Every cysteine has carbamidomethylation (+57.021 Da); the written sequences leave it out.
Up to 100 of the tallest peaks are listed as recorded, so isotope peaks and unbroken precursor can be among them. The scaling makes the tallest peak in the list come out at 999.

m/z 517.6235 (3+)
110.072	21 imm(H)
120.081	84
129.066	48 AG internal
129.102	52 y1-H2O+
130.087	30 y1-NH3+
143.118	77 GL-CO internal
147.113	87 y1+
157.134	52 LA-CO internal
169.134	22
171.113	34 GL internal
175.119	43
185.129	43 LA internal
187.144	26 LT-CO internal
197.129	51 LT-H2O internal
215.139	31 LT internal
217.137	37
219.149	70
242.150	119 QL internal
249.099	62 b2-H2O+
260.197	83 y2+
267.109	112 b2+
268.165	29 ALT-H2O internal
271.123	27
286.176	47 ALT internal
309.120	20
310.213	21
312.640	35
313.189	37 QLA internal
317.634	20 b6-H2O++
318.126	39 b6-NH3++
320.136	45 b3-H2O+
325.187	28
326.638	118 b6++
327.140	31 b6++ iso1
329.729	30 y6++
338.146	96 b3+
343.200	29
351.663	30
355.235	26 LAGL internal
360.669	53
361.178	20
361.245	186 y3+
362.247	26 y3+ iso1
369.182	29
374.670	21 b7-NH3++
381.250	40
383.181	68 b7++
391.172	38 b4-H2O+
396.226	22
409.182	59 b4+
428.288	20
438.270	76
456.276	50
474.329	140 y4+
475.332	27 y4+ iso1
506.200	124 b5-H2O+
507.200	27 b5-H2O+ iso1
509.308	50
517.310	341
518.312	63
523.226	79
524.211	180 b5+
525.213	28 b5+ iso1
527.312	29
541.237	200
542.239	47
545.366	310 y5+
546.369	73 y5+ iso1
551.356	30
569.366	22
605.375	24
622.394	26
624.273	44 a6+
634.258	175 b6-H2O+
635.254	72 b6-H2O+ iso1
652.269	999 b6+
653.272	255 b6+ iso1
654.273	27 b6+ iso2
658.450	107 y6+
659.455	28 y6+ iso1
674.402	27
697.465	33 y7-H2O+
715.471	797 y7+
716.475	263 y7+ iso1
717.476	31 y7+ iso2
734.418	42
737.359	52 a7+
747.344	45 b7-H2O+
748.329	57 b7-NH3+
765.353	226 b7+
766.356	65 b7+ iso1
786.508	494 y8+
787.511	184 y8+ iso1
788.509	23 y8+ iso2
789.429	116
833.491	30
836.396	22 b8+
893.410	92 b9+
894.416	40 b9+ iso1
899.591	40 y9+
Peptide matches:
1. EHAADQLAGLALTLK	99%
Formula: C68H115N19O22
Cleavages seen: 13 of 14
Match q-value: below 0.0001

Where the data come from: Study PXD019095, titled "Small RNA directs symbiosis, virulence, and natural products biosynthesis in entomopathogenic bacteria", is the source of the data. Source species: Photorhabdus laumondii. Cleavage enzyme: trypsin. Measurements were performed with Q Exactive as the instrument.